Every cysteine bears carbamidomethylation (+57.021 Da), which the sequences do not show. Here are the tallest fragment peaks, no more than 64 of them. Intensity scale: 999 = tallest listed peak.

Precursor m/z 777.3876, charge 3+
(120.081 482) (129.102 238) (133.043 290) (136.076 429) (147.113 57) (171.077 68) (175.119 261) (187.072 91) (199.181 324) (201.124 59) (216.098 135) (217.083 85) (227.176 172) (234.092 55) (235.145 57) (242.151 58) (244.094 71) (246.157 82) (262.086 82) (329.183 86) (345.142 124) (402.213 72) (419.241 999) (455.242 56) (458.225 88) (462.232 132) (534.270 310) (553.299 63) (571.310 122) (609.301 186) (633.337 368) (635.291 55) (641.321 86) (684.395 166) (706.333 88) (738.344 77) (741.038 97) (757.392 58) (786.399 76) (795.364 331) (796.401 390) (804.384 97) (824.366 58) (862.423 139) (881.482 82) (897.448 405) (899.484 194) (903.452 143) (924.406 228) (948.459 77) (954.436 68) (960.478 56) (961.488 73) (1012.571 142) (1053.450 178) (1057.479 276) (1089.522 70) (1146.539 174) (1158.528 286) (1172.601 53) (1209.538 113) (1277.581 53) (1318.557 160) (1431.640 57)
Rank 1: LLSEQLSQLCTCTYVDPFR
How sure: 0.99
Also possible: none
Mods: only the fixed ones
Molecular formula: C101H160N26O33S2
Precursor error: +14.0 ppm
Share of listed intensity explained: 67%
Bonds covered: 13 of 18
Order taken from the database: S3-Q5, S7-Q8, P17-F18
What each peak is: 419.241 y3, 120.081 imm. F, 136.076 imm. Y, 897.448 y7, 796.401 y6, 633.337 y5, 199.181 a2, 534.270 y4, 133.043 imm. C(cam), 1158.528 y9, 1057.479 y8, 175.119 y1, 899.484 b8, 227.176 b2, 684.395 b6, 1318.557 y10, 1012.571 b9, 216.098 int(SQ), 345.142 int(SEQ), 571.310 b5, 458.225 int(LSEQ), 329.183 int(QLS), 217.083 int(SE), 262.086 int(CT), 881.482 b8-H2O, 402.213 y3-NH3, 553.299 b5-H2O, 201.124 int(LS), 242.151 int(QL), 1431.640 y11, 234.092 int(CT-CO), 1172.601 b10

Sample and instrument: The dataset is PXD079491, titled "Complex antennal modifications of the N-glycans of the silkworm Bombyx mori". Species sampled: Bombyx mori. Conditions of this sample: extract: HILIC glycopeptide enrichment, trypsin in-solution digest. Digestion was done with trypsin. Fragment spectra were generated by HCD and measured on Q Exactive HF.